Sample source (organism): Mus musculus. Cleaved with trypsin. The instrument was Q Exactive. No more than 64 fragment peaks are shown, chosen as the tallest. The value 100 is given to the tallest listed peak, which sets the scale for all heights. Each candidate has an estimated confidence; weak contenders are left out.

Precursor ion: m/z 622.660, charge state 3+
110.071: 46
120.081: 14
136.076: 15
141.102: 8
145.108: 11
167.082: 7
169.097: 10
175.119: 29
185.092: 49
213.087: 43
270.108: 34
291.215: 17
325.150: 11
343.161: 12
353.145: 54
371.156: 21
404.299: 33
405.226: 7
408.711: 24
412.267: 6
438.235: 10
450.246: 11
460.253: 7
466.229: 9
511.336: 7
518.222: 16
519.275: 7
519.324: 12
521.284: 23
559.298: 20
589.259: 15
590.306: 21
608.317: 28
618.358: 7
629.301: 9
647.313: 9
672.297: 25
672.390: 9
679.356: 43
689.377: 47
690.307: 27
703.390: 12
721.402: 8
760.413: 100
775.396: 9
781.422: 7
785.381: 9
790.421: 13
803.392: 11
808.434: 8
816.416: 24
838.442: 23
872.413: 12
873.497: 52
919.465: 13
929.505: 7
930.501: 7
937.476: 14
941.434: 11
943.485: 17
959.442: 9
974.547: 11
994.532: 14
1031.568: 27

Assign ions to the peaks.
404.299 [y2], 519.324 [y3], 679.356 [y4], 816.416 [y5], 408.711 [y5^2], 929.505 [y6], 450.246 [b3], 521.284 [b4], 608.317 [b5], 721.402 [b6], 808.434 [b7], 937.476 [b8], 590.306 [b5-H2O], 703.390 [b6-H2O], 790.421 [b7-H2O], 919.465 [b8-H2O], 110.071 [Imm-H], 120.081 [Imm-F], 145.108 [intact tag], 930.501 [y6 iso1]

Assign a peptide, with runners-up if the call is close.
[iTRAQ4plex]-GTFASLSELHC[Carbamidomethyl]DK[iTRAQ4plex]L [very strong, 99%]

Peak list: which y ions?
y2, y3, y4, y5 and y6.

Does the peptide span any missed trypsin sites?
After K13; 1 in total.

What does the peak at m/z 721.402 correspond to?
m/z 721.402 is identified as b6, representing the first 6 residues (GTFASL), charge 1+.